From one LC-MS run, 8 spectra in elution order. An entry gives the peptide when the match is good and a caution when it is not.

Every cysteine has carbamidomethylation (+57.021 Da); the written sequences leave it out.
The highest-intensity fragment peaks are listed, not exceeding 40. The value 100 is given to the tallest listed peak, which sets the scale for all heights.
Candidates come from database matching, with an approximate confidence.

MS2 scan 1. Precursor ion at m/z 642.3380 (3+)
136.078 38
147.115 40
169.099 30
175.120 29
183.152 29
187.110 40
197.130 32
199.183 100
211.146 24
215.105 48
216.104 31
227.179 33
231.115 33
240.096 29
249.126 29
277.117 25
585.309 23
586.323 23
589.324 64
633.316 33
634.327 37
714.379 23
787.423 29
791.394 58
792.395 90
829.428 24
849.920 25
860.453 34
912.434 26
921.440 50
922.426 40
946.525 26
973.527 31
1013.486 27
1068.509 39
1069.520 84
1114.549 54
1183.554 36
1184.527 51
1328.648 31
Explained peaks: 147.115 is y1; 912.434 is y7; 1013.486 is y8; 1114.549 is y9; 1328.648 is y11; 849.920 is y14(2+); 227.179 is b2; 199.183 is a2; 136.078 is Imm-Y
Likeliest peptide: IIEQLDVTTSEYEKEK (confidence 85%)

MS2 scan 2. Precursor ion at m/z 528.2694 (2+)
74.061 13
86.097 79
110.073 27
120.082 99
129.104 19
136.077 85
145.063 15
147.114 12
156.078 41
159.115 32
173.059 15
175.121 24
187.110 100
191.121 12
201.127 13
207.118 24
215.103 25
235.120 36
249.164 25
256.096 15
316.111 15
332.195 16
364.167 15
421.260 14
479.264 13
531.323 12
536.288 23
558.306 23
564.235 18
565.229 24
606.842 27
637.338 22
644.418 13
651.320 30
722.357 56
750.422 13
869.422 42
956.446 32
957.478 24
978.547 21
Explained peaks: 175.121 is y1; 421.260 is y3; 536.288 is y4; 651.320 is y5; 722.357 is y6; 869.422 is y7; 956.446 is y8; 187.110 is b2; 159.115 is a2; 120.082 is Imm-F
Likeliest peptide: VSFADDFVR (confidence 99%)

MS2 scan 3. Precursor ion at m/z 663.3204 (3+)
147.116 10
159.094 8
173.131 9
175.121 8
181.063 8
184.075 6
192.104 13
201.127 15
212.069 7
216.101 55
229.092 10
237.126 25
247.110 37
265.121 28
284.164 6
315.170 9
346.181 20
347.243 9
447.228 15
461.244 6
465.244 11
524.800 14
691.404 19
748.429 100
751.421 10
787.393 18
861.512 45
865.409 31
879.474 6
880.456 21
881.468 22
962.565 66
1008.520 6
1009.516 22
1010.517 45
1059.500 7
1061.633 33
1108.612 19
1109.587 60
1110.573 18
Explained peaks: 175.121 is y1; 247.110 is y4(2+); 865.409 is y8; 1059.500 is y10; 787.393 is y16(2+); 229.092 is b2; 212.069 is b2-NH3; 159.094 is Imm-W
Likeliest peptide: NNWGGSLSLGHPFGATGCR (confidence 80%)

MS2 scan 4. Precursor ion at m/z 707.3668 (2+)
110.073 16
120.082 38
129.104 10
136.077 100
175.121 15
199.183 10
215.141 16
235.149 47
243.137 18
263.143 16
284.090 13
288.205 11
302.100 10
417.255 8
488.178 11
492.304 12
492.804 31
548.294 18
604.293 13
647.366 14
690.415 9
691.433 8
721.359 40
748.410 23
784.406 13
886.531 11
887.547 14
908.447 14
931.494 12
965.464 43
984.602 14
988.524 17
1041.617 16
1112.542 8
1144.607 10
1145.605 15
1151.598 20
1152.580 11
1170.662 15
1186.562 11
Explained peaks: 721.359 is y6; 931.494 is y8; 988.524 is y9; 1151.598 is y10; 263.143 is b2; 1152.580 is b10; 129.104 is y1-H2O; 235.149 is a2; 120.082 is Imm-F; 136.077 is Imm-Y
Likeliest peptide: YVYGPLPQSFDK (confidence 85%)

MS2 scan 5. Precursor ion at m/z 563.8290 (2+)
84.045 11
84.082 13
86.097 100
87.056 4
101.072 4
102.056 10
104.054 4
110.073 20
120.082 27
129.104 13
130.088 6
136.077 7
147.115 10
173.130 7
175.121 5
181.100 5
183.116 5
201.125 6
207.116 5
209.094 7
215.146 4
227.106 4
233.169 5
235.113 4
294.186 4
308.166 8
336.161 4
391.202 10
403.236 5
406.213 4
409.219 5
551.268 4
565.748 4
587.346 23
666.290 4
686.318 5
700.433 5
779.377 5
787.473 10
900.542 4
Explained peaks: 147.115 is y1; 587.346 is y5; 700.433 is y6; 787.473 is y7; 227.106 is b2; 129.104 is y1-H2O; 130.088 is y1-NH3; 209.094 is b2-H2O; 102.056 is a1; 173.130 is internal-LS-CO; 183.116 is internal-LS-H2O; 201.125 is internal-LS; 84.045 is Imm-E-H2O; 84.082 is Imm-K-NH3; 86.097 is Imm-L/I
Likeliest peptide: EPLSLPELTK (confidence 90%)

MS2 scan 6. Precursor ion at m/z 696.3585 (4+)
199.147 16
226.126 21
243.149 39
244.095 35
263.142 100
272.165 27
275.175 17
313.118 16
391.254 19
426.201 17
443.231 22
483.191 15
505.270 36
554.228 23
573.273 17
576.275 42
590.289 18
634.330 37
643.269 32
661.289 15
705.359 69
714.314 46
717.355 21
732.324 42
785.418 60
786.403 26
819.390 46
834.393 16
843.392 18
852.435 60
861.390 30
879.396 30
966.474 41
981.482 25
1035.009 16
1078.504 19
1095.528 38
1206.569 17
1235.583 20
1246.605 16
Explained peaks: 275.175 is y2; 576.275 is y5; 819.390 is y8; 966.474 is y9; 1035.009 is y18(2+); 1206.569 is y21(2+); 272.165 is b3; 852.435 is b15(2+)
Likeliest peptide: TAVVEDVSWHLLHESLFGSVADDQK (confidence 90%)

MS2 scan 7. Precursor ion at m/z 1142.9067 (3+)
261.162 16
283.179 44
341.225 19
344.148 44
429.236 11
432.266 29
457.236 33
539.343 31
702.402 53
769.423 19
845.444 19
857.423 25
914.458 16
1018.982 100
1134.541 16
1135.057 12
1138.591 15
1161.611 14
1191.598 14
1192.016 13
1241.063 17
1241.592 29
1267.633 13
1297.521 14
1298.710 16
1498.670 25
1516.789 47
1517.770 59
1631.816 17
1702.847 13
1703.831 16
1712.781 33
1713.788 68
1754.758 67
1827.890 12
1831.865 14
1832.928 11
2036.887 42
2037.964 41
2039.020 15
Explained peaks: no ion series assigned
Likeliest peptide: no peptide assigned

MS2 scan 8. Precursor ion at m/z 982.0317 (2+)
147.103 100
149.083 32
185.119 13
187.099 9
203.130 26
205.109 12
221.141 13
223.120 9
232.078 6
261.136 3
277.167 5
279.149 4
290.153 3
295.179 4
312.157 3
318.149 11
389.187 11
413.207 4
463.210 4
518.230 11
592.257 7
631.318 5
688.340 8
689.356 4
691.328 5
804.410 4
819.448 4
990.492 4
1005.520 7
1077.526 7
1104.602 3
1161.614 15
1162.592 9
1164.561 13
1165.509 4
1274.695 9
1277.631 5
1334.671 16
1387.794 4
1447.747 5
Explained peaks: 819.448 is y7; 1005.520 is y9; 1104.602 is y10; 1161.614 is y11; 1274.695 is y12; 1387.794 is y13; 413.207 is b4; 689.356 is b6; 688.340 is y6-H2O
Likeliest peptide: TPVDYLLGVADLTGELMR (confidence 90%)

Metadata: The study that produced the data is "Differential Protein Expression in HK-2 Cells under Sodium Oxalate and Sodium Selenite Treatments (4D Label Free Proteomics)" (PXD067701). The analysed material came from Homo sapiens. Sample conditions: strain: HK-2; material: cells. Enzyme: trypsin. Instrument = Q Exactive; fragmentation = HCD.